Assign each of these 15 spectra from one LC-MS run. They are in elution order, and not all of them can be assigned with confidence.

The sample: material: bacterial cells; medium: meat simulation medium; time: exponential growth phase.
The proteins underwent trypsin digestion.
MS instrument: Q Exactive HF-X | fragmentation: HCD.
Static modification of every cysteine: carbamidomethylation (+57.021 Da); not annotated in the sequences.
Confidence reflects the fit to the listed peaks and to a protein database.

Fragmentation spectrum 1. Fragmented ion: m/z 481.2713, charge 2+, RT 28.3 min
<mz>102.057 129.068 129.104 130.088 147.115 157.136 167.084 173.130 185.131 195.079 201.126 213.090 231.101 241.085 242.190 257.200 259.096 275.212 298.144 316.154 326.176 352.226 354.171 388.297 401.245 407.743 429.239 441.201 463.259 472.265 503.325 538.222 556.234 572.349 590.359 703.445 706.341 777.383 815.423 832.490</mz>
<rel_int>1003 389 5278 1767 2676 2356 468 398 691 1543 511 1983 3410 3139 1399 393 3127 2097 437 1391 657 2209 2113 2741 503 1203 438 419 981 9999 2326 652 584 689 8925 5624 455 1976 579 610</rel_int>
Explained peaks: 147.115 y1 +K | 275.212 y2 +K | 388.297 y3 +L | 503.325 y4 +D | 590.359 y5 +S | 703.445 y6 +L | 352.226 y6 2+ | 832.490 y7 +E | 259.096 b2 +EE | 815.423 b7 | 129.104 y1-H2O | 130.088 y1-NH3 | 257.200 y2-H2O | 572.349 y5-H2O | 407.743 y7-H2O 2+ | 241.085 b2-H2O | 354.171 b3-H2O | 441.201 b4-H2O | 556.234 b5-H2O | 102.057 a1 | 231.101 a2 | 472.265 parent-H2O 2+ | 173.130 int LS-CO | 201.126 int LS | 242.190 int LK | 298.144 int LSD-H2O | 316.154 int LSD | 429.239 int LSDL
Assignment: EELSDLKK
Assignment confidence: 99%
PTMs: none
Explained intensity: 84%
Observed mass: 960.528 Da

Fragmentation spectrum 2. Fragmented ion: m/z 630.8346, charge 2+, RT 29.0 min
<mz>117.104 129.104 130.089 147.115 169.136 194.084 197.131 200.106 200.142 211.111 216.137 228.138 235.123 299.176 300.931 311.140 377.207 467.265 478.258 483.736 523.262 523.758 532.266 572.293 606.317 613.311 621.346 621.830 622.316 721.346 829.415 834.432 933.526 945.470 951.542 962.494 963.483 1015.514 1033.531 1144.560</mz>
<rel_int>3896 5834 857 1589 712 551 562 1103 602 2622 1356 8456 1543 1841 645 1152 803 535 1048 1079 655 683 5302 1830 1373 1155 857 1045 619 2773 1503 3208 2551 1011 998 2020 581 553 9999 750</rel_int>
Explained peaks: 147.115 y1 +K | 377.207 y3 +TE | 478.258 y4 +T | 606.317 y5 +Q | 721.346 y6 +D | 834.432 y7 +L | 962.494 y8 +Q | 1033.531 y9 +A | 228.138 b2 +VQ | 299.176 b3 +A | 129.104 y1-H2O | 130.089 y1-NH3 | 945.470 y8-NH3 | 1015.514 y9-H2O | 1144.560 y10-NH3 | 572.293 y10-H2O 2+ | 211.111 b2-NH3 | 200.142 a2 | 621.830 parent-H2O 2+ | 622.316 parent-NH3 2+ | 200.106 int QA
Assignment: VQAQLDQTTEK
Assignment confidence: 99%
PTMs: none
Explained intensity: 65%
Observed mass: 1259.655 Da

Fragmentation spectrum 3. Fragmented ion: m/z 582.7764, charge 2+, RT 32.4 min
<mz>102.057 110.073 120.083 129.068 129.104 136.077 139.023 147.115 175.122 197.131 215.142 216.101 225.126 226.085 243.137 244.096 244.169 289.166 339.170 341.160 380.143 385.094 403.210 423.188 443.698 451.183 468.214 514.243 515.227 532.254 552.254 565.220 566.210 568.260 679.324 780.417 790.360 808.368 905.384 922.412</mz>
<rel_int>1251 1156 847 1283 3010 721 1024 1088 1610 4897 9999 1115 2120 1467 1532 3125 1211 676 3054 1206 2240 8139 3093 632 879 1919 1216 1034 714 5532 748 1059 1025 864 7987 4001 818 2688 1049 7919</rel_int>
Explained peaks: 175.122 y1 +R | 289.166 y2 +N | 403.210 y3 +N | 532.254 y4 +E | 679.324 y5 +F | 808.368 y6 +E | 922.412 y7 +N | 243.137 b2 +EI | 514.243 y4-H2O | 515.227 y4-NH3 | 790.360 y6-H2O | 905.384 y7-NH3 | 225.126 b2-H2O | 339.170 b3-H2O | 468.214 b4-H2O | 102.057 a1 | 215.142 a2 | 216.101 int NE-CO | 226.085 int NE-H2O | 244.096 int NE | 120.083 F immonium
Assignment: EINEFENNR
Assignment confidence: 99%
PTMs: none
Explained intensity: 61%
Observed mass: 1163.538 Da

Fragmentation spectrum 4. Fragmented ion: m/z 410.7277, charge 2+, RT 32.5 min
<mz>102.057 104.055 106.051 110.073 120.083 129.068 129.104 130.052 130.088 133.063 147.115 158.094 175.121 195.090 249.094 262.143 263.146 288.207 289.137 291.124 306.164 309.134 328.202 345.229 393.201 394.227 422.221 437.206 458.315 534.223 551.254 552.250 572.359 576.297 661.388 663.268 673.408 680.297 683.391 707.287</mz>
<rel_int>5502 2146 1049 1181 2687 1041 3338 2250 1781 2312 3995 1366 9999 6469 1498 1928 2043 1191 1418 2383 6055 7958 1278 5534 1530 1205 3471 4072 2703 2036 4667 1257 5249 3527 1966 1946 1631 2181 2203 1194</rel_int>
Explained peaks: 175.121 y1 +R | 288.207 y2 +I | 345.229 y3 +G | 458.315 y4 +L | 572.359 y5 +N | 673.408 y6 +T | 249.094 b2 +M(ox)T | 158.094 y1-NH3 | 328.202 y3-NH3 | 104.055 M immonium
Assignment: M(ox)TNLGIR
Assignment confidence: 99%
PTMs: oxidation on M1
Explained intensity: 28%
Observed mass: 819.441 Da
Apparently also in the isolation window: GHNLEENMMR [z=3] - 195.090 b2 | 306.164 y2 | 309.134 b3 | 422.221 b4 | 437.206 y3 | 551.254 y4 | 680.297 y5

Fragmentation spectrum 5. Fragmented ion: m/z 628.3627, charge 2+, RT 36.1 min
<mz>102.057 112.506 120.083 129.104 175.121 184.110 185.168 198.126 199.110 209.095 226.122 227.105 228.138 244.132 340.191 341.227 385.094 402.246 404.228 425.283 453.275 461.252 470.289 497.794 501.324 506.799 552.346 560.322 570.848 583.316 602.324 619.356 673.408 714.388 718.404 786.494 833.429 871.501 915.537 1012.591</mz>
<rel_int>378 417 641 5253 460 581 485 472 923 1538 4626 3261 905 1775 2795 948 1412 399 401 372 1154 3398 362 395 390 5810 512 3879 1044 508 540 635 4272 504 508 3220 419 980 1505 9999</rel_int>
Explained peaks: 175.121 y1 +R | 404.228 y4 +TAG | 461.252 y5 +G | 560.322 y6 +V | 673.408 y7 +I | 786.494 y8 +I | 915.537 y9 +E | 1012.591 y10 +P | 506.799 y10 2+ | 570.848 y11 2+ +K | 244.132 b2 +DK | 583.316 b5 +PEI | 497.794 y10-H2O 2+ | 226.122 b2-H2O | 227.105 b2-NH3 | 340.191 b6-NH3 2+ | 619.356 parent-H2O 2+ | 453.275 int PEII | 552.346 int PEIIV | 102.057 E immonium
Assignment: DKPEIIVGTAGR
Assignment confidence: 99%
PTMs: none
Explained intensity: 73%
Observed mass: 1254.711 Da

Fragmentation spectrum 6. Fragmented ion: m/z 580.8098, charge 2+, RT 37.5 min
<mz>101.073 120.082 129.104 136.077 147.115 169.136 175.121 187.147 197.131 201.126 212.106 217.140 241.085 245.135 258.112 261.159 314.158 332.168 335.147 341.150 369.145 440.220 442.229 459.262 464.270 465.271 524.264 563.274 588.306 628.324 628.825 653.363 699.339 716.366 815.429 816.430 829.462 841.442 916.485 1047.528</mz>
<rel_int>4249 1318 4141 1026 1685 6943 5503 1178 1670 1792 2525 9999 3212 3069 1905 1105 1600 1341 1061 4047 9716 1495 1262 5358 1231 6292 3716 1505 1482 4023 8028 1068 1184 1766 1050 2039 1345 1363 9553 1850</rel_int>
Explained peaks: 147.115 y1 +K | 261.159 y2 +N | 459.262 y4 +PT | 588.306 y5 +E | 716.366 y6 +Q | 916.485 y8 +SL | 1047.528 y9 +M | 524.264 y9 2+ | 245.135 b2 +IM | 332.168 b3 +S | 129.104 y1-H2O | 699.339 y6-NH3 | 314.158 b3-H2O | 217.140 a2 | 101.073 Q immonium
Assignment: IMSLQEPTNK
Assignment confidence: 99%
PTMs: none
Explained intensity: 42%
Observed mass: 1159.605 Da

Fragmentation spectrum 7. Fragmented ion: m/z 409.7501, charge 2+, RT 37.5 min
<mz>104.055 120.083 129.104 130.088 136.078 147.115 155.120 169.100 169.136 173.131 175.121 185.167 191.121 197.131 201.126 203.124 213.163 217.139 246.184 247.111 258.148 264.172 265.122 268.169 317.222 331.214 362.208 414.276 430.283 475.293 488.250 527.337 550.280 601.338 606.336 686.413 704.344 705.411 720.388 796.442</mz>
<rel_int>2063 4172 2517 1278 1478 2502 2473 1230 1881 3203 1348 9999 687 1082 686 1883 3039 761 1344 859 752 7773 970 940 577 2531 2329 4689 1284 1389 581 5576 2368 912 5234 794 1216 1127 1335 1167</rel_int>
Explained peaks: 147.115 y1 +K | 362.208 y3 +SQ | 475.293 y4 +L | 606.336 y5 +M | 705.411 y6 +V | 213.163 b2 +LV | 129.104 y1-H2O | 130.088 y1-NH3 | 258.148 y2-NH3 | 185.167 a2 | 104.055 M immonium
Assignment: LVMLSQK
Assignment confidence: 99%
PTMs: none
Explained intensity: 37%
Observed mass: 817.486 Da

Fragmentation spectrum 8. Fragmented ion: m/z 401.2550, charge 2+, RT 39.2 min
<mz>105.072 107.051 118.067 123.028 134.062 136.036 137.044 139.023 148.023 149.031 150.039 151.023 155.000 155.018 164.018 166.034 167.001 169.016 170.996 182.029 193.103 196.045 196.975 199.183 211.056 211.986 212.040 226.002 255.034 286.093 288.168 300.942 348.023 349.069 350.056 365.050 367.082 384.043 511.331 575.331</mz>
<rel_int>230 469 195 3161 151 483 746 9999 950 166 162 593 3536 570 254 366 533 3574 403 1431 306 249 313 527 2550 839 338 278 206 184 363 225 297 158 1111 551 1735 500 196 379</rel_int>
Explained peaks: 575.331 y5 | 288.168 y5 2+ | 199.183 a2
Assignment: LIPAIM(ox)K
Assignment confidence: 60%
Observed mass: 800.495 Da

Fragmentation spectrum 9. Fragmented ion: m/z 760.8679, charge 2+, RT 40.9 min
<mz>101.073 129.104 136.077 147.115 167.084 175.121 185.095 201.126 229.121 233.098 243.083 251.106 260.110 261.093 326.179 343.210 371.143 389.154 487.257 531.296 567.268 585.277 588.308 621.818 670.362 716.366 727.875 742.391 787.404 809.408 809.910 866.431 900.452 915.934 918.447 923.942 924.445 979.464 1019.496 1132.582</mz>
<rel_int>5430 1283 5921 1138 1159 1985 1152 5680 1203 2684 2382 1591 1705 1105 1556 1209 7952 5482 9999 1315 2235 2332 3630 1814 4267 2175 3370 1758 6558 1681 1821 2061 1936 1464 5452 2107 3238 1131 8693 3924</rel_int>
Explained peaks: 147.115 y1 +K | 487.257 y4 +PNE | 588.308 y5 +T | 716.366 y6 +Q | 787.404 y7 +A | 918.447 y8 +M | 1019.496 y9 +T | 1132.582 y10 +L | 261.093 b2 +EM | 389.154 b3 +Q | 129.104 y1-H2O | 621.818 y11-H2O 2+ | 243.083 b2-H2O | 371.143 b3-H2O | 585.277 b5-H2O | 233.098 a2 | 260.110 int MQ | 101.073 Q immonium
Assignment: EMQLTMAQTPNEK
Assignment confidence: 99%
PTMs: none
Explained intensity: 60%
Observed mass: 1519.721 Da

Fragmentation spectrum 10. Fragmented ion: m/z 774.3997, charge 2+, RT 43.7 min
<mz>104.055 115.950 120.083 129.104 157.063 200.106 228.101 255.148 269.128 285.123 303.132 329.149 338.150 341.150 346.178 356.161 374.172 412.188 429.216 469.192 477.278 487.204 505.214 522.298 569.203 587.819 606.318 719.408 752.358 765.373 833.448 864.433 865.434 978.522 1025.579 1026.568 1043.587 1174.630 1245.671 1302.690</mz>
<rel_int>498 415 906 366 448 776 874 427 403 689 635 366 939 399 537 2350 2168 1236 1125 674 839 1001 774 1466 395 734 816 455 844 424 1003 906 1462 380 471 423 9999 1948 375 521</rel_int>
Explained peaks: 477.278 y4 | 606.318 y5 +E | 719.408 y6 +I | 833.448 y7 +N | 1043.587 y9 +PL | 522.298 y9 2+ | 1174.630 y10 +M | 587.819 y10 2+ | 1245.671 y11 +A | 1302.690 y12 +G | 303.132 b4 | 374.172 b5 +A | 505.214 b6 +M | 129.104 y1-H2O | 1025.579 y9-H2O | 1026.568 y9-NH3 | 157.063 b2-H2O | 228.101 b3-H2O | 285.123 b4-H2O | 356.161 b5-H2O | 487.204 b6-H2O | 346.178 a5 | 200.106 int AGA | 104.055 M immonium
Assignment: SSAGAMPLNIETQTK
Assignment confidence: 99%
PTMs: none
Explained intensity: 73%
Observed mass: 1546.785 Da

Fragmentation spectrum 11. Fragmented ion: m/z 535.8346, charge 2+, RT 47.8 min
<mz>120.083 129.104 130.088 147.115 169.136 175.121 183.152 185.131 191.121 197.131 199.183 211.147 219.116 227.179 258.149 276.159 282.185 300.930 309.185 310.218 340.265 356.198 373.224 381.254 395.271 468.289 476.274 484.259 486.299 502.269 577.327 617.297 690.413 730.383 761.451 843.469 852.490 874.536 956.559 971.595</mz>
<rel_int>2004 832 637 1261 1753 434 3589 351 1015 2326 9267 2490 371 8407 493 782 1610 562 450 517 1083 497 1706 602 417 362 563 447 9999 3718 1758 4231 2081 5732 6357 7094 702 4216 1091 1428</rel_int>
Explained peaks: 147.115 y1 +K | 276.159 y2 +E | 476.274 y4 +SI | 577.327 y5 +T | 690.413 y6 +I | 761.451 y7 +A | 874.536 y8 +L | 971.595 y9 +P | 486.299 y9 2+ | 197.131 b2 +VP | 310.218 b3 +L | 381.254 b4 +A | 129.104 y1-H2O | 130.088 y1-NH3 | 258.149 y2-H2O | 169.136 a2 | 282.185 int PLA | 395.271 int PLAI
Assignment: VPLAITSIEK
Assignment confidence: 99%
PTMs: none
Explained intensity: 40%
Observed mass: 1069.655 Da
Apparently also in the isolation window: ILILDEPTR [z=2] - 175.121 y1 | 227.179 b2 | 340.265 b3 | 373.224 y3 | 502.269 y4 | 617.297 y5 | 730.383 y6 | 843.469 y7 | 956.559 y8

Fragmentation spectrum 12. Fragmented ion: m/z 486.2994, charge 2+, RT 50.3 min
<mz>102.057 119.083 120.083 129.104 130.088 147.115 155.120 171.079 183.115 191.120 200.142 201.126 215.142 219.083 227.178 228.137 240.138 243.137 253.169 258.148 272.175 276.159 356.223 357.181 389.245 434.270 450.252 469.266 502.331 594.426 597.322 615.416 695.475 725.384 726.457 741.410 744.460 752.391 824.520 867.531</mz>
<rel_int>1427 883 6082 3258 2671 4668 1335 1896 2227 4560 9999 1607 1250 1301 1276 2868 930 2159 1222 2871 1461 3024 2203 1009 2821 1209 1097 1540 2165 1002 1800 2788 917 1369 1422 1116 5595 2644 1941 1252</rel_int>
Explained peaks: 147.115 y1 +K | 276.159 y2 +E | 389.245 y3 +I | 502.331 y4 +L | 615.416 y5 +I | 744.460 y6 +E | 228.137 b2 +NL | 357.181 b3 +E | 129.104 y1-H2O | 130.088 y1-NH3 | 258.148 y2-H2O | 200.142 a2 | 215.142 int LE-CO | 227.178 int IL | 243.137 int LE | 356.223 int LEI | 102.057 E immonium
Assignment: NLEILIEK
Assignment confidence: 99%
PTMs: none
Explained intensity: 56%
Observed mass: 970.584 Da

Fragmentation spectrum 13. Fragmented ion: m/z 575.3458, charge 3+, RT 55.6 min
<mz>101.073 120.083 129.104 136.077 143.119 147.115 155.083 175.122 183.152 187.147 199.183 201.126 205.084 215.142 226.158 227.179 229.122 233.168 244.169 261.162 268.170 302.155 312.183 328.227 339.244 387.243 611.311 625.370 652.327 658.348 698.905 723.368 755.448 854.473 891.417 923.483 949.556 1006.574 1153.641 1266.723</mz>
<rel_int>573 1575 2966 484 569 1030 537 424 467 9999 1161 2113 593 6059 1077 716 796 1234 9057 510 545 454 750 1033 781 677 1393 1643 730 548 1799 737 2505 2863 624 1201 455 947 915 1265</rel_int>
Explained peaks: 147.115 y1 +K | 244.169 y2 +P | 658.348 y6 | 854.473 y8 +PV | 625.370 y12 2+ | 698.905 y13 2+ +F | 755.448 y14 2+ +L | 215.142 b2 +TL | 328.227 b3 +L | 129.104 y1-H2O | 226.158 y2-H2O | 187.147 a2 | 155.083 int GP | 199.183 int LL-CO | 227.179 int LL | 233.168 int LF-CO | 261.162 int LF | 268.170 int GPL | 302.155 int FGP | 339.244 int PLK | 611.311 int PVGLED | 120.083 F immonium
Assignment: TLLFGPLKPVGLEDPK
Assignment confidence: 90%
PTMs: none
Explained intensity: 78%
Observed mass: 1723.016 Da

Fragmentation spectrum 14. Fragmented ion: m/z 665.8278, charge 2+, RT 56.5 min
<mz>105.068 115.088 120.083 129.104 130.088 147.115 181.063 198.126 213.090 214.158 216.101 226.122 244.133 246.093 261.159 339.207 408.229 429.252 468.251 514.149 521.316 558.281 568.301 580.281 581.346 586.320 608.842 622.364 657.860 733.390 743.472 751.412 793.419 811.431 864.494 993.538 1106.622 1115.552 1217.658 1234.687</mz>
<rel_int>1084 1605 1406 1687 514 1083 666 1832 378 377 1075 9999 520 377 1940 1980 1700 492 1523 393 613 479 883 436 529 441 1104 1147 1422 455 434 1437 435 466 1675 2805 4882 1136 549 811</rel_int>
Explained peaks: 147.115 y1 +K | 1115.552 y9 | 558.281 y9 2+ | 216.101 b2 +SQ | 130.088 y1-NH3 | 120.083 F immonium
Assignment: SQPDYFLDAFK
Assignment confidence: 60%
Observed mass: 1329.641 Da

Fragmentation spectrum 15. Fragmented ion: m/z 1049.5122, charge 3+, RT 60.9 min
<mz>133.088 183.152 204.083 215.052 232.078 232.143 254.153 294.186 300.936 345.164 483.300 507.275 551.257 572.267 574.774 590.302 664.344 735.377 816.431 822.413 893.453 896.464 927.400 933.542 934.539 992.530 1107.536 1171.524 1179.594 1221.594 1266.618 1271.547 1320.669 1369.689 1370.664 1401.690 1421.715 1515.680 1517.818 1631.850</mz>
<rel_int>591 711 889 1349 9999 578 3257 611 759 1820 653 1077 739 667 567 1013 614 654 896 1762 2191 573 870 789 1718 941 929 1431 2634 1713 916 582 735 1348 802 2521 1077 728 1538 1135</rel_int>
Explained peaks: 551.257 y5 | 664.344 y6 +I | 735.377 y7 +A | 822.413 y8 +S | 893.453 y9 +A | 992.530 y10 +V | 1221.594 y12 +ND | 1320.669 y13 +V | 1421.715 y14 +T | 1631.850 y16 +PI | 816.431 y16 2+ | 1401.690 y26 2+ | 232.078 b2 +AC | 345.164 b3 +I | 1271.547 b11 | 1515.680 b13 +PF | 1369.689 y26-CH4SO 2+ | 204.083 a2
Assignment: ACIPEESIHSM(ox)PFPITVNDVASAIM(ox)AADK
Assignment confidence: 90%
PTMs: oxidation on M11 and oxidation on M25
Explained intensity: 56%
Observed mass: 3145.515 Da